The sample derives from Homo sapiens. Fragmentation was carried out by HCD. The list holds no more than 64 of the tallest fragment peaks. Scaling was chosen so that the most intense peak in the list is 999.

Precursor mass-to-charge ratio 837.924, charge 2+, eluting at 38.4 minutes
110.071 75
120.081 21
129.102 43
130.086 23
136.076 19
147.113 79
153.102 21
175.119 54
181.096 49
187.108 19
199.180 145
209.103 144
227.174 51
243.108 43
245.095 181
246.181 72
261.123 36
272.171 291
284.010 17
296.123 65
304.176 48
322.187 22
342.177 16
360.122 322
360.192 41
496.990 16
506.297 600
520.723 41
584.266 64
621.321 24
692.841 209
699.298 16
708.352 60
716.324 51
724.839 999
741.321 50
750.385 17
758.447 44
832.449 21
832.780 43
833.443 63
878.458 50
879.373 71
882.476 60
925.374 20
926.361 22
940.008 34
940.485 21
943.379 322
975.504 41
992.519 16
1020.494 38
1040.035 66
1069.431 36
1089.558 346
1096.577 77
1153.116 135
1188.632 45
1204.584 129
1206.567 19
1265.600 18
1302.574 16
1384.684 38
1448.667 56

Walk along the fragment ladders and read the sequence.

Since the precursor at m/z 837.924 has charge 2+, its neutral mass is 1673.833 Da.

y ladder, read from the C-terminal end, beginning with water plus a proton (19.018):
y1 147.113: +128.095 = K
y2 246.181: +99.068 = V
y4 506.297: +260.116 = a gap, perhaps L/I + M(+15.99), or P + Y
y5 621.321: +115.024 = D
y6 708.352: +87.031 = S
y8 878.458: +170.106 = a gap, perhaps A + V, or G + L/I
y9 992.519: +114.061 = N
y10 1089.558: +97.039 = P
y11 1204.584: +115.026 = D
y13 1448.667: +244.083 = a gap, perhaps D + E, or M(+15.99) + P
Subtract the last y ion from the whole peptide (MH+): 226.17 = possibly L/I + L/I

Result: <gap 226.17><gap 244.083>DPN<gap 170.106>SD<gap 260.116>VK, incomplete where a mass is shown.

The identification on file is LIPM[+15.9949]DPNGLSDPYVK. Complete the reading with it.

226.17 = LI (calculated 226.168)
244.083 = PM[+15.9949] (calculated 244.088)
170.106 = GL (calculated 170.106)
260.116 = PY (calculated 260.116)
The peptide's calculated mass is 1673.833 Da.

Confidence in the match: secure
Annotated peaks: {"y_1-H2O": 129.102, "y_1-NH3": 130.086, "Y immonium": 136.076, "y_1": 147.113, "a_2": 199.180, "b_2": 227.174, "internal-PM[+15.9949]": 245.095, "y_2": 246.181, "internal-PY": 261.123, "internal-PM[+15.9949]D": 360.122, "internal-PYV": 360.192, "y_4": 506.297, "internal-PNGLSD": 584.266, "y_5": 621.321, "y_13-CH4SO(2+)": 692.841, "y_6": 708.352, "y_13-NH3(2+)": 716.324, "y_13(2+)": 724.839, "y_8": 878.458, "y_9": 992.519, "y_10": 1089.558, "y_11": 1204.584, "y_13": 1448.667}